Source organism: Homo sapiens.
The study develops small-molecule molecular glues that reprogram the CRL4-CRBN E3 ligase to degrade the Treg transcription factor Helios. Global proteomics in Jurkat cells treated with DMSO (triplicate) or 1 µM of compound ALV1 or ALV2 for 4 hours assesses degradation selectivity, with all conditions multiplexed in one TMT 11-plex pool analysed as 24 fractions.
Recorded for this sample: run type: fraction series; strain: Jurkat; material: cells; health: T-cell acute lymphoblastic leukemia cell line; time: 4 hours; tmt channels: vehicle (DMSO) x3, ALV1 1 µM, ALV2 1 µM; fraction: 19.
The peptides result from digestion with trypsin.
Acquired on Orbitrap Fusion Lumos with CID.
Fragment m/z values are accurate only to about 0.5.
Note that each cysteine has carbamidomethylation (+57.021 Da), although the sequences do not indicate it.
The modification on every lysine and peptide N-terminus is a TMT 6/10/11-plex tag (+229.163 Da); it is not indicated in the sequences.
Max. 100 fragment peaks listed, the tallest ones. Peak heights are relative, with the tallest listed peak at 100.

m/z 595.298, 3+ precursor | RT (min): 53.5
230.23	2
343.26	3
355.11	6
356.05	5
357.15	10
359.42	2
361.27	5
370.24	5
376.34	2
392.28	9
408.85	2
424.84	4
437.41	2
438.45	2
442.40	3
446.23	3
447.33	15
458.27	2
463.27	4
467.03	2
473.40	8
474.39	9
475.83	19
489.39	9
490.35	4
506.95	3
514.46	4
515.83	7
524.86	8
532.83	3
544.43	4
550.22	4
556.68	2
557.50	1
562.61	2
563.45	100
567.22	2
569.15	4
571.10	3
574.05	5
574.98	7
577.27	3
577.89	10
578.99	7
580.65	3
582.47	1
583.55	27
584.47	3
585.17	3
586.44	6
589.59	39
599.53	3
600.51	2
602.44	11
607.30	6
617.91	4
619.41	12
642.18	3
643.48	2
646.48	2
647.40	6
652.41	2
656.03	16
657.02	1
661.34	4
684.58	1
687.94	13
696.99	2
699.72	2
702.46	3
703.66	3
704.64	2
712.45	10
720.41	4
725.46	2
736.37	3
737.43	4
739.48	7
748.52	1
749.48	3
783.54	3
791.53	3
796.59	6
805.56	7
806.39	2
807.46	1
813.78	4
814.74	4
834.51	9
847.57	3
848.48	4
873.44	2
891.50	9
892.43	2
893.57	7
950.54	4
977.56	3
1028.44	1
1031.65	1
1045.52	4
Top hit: EMETNGPGHQLWR (confidence 0.99)
PTMs: only the fixed ones
Elemental formula: C74[13C]4H119N22[15N]O23S
Theoretical neutral mass: 1782.8674 Da
Share of listed intensity explained: 37%
Backbone bonds with an ion: 9 of 12
Ions assigned:
- parent-H2O+++, 589.59
- y10++, 583.55
- y8++, 475.83
- b10++, 656.03
- y7++, 447.33
- b3+, 619.41
- y4+, 602.44
- b11++, 712.45
- y3+, 474.39
- b6+, 891.50
- b5+, 834.51
- y5+, 739.48
- b12++, 805.56
- y7+, 893.57
- y2+, 361.27
- b8+, 1045.52
- b4+, 720.41
- y8+, 950.54
- y9++, 532.83
- y2-H2O+, 343.26
- b4-H2O+, 702.46
- b6-H2O+, 873.44
- b6+ isotope, 892.43